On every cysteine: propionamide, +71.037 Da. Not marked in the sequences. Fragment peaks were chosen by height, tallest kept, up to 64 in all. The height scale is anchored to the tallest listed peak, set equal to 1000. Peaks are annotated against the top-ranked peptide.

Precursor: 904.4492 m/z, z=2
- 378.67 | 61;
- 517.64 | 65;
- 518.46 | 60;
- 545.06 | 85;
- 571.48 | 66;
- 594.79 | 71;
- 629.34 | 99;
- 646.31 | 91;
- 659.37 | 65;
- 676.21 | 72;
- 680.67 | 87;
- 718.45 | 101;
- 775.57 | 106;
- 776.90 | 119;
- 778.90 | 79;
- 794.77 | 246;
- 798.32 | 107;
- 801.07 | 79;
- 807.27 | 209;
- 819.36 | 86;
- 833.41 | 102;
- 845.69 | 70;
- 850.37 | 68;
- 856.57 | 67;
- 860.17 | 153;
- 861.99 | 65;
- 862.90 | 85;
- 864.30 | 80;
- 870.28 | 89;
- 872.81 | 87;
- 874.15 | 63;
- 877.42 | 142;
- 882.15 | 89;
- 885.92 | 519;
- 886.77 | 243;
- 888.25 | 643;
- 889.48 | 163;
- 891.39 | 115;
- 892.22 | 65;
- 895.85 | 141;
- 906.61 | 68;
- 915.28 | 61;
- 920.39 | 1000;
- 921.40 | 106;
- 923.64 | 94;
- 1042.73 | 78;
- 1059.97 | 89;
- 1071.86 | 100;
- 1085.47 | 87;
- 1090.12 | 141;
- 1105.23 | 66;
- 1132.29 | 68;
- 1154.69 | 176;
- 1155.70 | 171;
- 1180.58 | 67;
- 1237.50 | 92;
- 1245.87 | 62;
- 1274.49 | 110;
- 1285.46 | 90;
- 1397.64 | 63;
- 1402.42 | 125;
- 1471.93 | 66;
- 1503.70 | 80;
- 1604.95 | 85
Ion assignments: 676.21 y7, 920.39 y9, 1237.50 y12, 776.90 y15++, 833.41 y16++, 718.45 b7, 888.25 b9, 1132.29 b11, 1503.70 b15, 1604.95 b16, 659.37 y7-NH3, 870.28 b9-H2O, 921.40 y9 isotope
Peptide call: AALGEEFGLPM[+15.9949]GTNVTGK (prob. 0.98)
Modified residues: oxidation on M11; Molecular formula: C78H126N20O27S; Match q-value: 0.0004; Source protein: Ferredoxin (CPZ25_017175, A0A4V1GME3); Protein's organism: Eubacterium maltosivorans; Measured neutral mass: 1806.884 Da; Order not shown by the fragments: G4-E6, G8-L9, P10-M11, G12-V15, G17-K18

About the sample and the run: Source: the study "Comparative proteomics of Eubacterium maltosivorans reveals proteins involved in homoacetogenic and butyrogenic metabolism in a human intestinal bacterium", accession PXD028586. This one is from Eubacterium maltosivorans. The sample: material: cells; time: late exponential phase. Digest: trypsin. Instrument: LTQ Orbitrap (fragmentation by CID). Fragments were measured at unit resolution, so match them within 0.5 m/z.